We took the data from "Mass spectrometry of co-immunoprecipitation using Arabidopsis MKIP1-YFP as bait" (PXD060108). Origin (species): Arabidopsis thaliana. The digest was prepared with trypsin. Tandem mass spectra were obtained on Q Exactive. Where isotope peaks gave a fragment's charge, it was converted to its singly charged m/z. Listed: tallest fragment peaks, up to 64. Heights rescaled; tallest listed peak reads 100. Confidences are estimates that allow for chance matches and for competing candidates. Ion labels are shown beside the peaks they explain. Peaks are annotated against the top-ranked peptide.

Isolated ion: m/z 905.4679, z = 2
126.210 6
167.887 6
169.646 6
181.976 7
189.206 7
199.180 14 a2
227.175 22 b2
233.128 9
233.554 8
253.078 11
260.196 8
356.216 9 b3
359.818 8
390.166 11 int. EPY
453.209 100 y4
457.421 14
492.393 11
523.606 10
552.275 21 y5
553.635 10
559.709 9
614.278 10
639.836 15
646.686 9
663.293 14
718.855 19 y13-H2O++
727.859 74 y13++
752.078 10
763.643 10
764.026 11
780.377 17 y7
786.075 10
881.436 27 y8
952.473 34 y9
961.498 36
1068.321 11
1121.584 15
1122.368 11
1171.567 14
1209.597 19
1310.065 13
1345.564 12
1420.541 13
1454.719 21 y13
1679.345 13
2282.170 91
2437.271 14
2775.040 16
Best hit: LLEPYEIATVEVPEAH
Assignment confidence: 0.90
Calculated monoisotopic mass: 1808.9196 Da | Precursor error: +0.9 ppm | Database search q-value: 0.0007 | Precursor neutral mass: 1808.921 Da | Cleavage: one end was not made by the enzyme